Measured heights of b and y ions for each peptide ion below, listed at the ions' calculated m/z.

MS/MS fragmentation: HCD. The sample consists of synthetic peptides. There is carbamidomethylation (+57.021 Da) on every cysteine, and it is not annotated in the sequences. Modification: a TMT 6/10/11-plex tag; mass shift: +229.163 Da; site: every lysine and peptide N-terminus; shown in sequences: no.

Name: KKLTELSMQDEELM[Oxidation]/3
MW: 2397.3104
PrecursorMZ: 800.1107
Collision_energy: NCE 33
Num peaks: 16
166.053 100 y1
279.137 50 y2
408.180 1 y3
472.847 3 b2 2+
529.389 4 b3 2+
579.913 5 b4 2+
587.428 3 b1
644.434 22 b5 2+
700.976 17 b6 2+
744.492 24 b7 2+
810.012 13 b8 2+
874.041 16 b9 2+
931.555 42 b10 2+
996.076 26 b11 2+
1060.597 39 b12 2+
1117.140 4 b13 2+

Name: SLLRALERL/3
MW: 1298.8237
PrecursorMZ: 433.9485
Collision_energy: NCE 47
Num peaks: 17
132.102 5 y1
209.126 1 y3 2+
288.203 15 y2
317.202 100 b1
350.239 28 b4 2+
379.238 5 y6 2+
385.758 8 b5 2+
417.246 28 y3
430.286 75 b2
435.780 6 y7 2+
442.300 5 b6 2+
492.322 1 y8 2+
506.821 7 b7 2+
530.330 8 y4
543.370 16 b3
601.367 15 y5
699.471 2 b4

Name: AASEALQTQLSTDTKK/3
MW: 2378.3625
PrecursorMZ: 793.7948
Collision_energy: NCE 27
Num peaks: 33
301.207 12 b1
367.270 2 y2 2+
372.244 10 b2
376.276 12 y1
417.794 100 y3 2+
459.276 5 b3
475.308 5 y4 2+
525.832 8 y5 2+
569.348 16 y6 2+
588.319 13 b4
625.890 12 y7 2+
659.356 22 b5
689.919 9 y8 2+
733.534 3 y2
740.443 17 y9 2+
804.472 13 y10 2+
834.581 8 y3
861.014 7 y11 2+
896.533 11 y12 2+
900.499 12 b7
949.608 5 y4
961.054 3 y13 2+
1001.547 6 b8
1002.554 9 b15 2+
1004.570 8 y14 2+
1040.089 9 y15 2+
1050.656 6 y5
1129.605 5 b9
1137.688 15 y6
1242.689 3 b10
1250.772 5 y7
1329.721 2 b11
1545.796 9 b13

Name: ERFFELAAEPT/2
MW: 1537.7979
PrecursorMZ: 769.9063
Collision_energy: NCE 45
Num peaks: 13
120.066 13 y1
217.118 100 y2
359.213 12 b1
469.750 85 b5 2+
515.314 12 b2
526.292 35 b6 2+
561.811 24 b7 2+
597.329 5 b8 2+
662.382 3 b3
809.451 4 b4
938.493 33 b5
1051.577 9 b6
1122.615 9 b7

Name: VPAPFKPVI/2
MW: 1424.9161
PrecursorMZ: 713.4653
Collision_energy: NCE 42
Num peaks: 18
132.102 1 y1
231.170 15 y2
328.223 11 y3
329.239 100 b1
426.291 7 b2
465.305 4 y6 2+
497.328 14 b3
500.823 1 y7 2+
549.350 2 y8 2+
549.857 9 b6 2+
647.918 2 b8 2+
685.481 18 y4
741.450 4 b5
832.549 4 y5
929.602 31 y6
1000.639 4 y7
1097.692 18 y8
1098.708 8 b6

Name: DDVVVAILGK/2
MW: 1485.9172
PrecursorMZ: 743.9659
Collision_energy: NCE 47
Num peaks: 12
345.197 20 b1
376.276 10 y1
433.297 18 y2
460.224 100 b2
546.381 10 y3
559.292 36 b3
658.361 26 b4
659.465 3 y4
730.502 3 y5
757.429 14 b5
828.466 10 b6
941.551 1 b7

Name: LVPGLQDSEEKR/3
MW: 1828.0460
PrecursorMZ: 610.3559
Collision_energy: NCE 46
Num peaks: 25
175.119 29 y1
266.692 18 y2 2+
331.213 6 y3 2+
343.254 100 b1
395.735 1 y4 2+
439.251 28 y5 2+
442.323 59 b2
496.764 2 y6 2+
532.377 8 y2
539.375 2 b3
560.793 1 y7 2+
596.397 29 b4
617.335 2 y8 2+
645.846 4 y9 2+
661.419 3 y3
694.373 19 y10 2+
709.481 5 b5
743.907 2 y11 2+
790.462 1 y4
877.494 9 y5
952.567 1 b7
992.521 3 y6
1120.580 2 y7
1290.685 3 y9
1387.738 7 y10